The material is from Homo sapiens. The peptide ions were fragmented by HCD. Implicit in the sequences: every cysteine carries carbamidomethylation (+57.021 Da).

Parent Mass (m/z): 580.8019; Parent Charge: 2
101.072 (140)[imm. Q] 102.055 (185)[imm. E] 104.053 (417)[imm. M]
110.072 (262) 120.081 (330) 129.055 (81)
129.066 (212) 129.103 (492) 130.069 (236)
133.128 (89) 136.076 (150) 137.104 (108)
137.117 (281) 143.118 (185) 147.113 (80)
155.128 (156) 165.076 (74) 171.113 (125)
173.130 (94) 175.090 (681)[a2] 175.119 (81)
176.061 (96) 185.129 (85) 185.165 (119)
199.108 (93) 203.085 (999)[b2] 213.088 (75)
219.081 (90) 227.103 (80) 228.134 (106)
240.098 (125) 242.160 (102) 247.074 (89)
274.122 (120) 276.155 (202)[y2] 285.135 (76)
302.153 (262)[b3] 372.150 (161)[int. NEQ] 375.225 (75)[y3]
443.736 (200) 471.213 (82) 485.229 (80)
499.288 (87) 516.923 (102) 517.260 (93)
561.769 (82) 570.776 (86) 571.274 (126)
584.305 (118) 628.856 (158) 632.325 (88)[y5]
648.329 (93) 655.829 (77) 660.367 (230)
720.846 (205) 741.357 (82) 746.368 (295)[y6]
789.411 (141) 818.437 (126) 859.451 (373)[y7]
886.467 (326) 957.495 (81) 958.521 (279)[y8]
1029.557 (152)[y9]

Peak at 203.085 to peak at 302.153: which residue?
The interval measures 99.068 and matches valine (V), residue mass 99.068.

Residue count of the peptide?
Residues: 10.

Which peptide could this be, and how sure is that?
MAVLNEQVKE 0.99

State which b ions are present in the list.
b2 and b3.

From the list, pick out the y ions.
y2, y3, y5, y6, y7, y8 and y9.